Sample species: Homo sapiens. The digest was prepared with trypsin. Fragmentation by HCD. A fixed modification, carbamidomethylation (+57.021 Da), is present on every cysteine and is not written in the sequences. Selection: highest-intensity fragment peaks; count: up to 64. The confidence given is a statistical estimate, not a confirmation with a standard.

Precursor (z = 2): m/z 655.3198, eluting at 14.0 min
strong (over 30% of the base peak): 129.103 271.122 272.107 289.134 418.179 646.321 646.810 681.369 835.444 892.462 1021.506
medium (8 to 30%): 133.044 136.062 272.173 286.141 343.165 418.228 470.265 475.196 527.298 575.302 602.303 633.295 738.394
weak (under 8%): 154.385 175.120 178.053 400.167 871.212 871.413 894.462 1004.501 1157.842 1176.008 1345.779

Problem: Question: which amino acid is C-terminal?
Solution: R, arginine.

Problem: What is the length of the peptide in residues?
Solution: The peptide has 13 residues.

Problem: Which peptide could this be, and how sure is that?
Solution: CKEGPGPGPGTPR (secure)

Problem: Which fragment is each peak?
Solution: a1 (133.044), y1 (175.120), b2-H2O (271.122), b2-NH3 (272.107), y2 (272.173), b2 (289.134), b3-H2O (400.167), b3 (418.179), y9(2+) (418.228), b4 (475.196), y5 (527.298), y12(2+) (575.302), prec-H2O(2+) (646.321), prec-NH3(2+) (646.810), y7 (681.369), y8 (738.394), y9 (835.444), y10 (892.462), y11 (1021.506)

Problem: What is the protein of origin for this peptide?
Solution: Histone-lysine N-methyltransferase 2B (KMT2B, Q9UMN6), residues 268 to 280.

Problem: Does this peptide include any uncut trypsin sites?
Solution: 1; cleavage was missed after K2.